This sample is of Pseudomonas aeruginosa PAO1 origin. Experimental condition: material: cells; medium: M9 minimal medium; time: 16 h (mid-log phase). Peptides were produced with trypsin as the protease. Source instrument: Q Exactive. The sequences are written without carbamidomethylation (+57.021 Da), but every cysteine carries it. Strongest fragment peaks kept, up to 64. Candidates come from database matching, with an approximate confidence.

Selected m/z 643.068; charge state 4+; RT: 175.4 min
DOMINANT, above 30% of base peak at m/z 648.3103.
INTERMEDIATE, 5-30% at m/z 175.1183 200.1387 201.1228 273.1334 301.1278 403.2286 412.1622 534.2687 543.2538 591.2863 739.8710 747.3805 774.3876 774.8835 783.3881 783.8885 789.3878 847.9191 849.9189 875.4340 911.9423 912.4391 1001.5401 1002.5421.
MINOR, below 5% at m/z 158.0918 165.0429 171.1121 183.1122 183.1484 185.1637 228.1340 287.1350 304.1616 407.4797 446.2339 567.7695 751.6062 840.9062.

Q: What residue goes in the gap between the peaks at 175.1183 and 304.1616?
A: The residue mass of glutamate (E) is 129.0426, which matches the gap of 129.0433.

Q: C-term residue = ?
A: R = arginine.

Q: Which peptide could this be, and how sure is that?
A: HYEIVFLVHPDQSEQVGGMVER, confident

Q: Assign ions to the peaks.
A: 158.09 y1-NH3, 175.12 y1, 200.14 internal-QV-CO, 228.13 internal-QV, 273.13 a2, 287.14 y2-NH3, 301.13 b2, 304.16 y2, 403.23 y3, 412.16 b3-H2O, 534.27 y4, 543.25 b4, 591.29 y5, 648.31 y6, 739.87 b12(2+), 747.38 y7, 774.39 b13-H2O(2+), 783.39 b13(2+), 789.39 b6, 875.43 y8, 911.94 b15(2+), 1001.54 b8

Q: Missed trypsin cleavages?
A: No missed cleavages.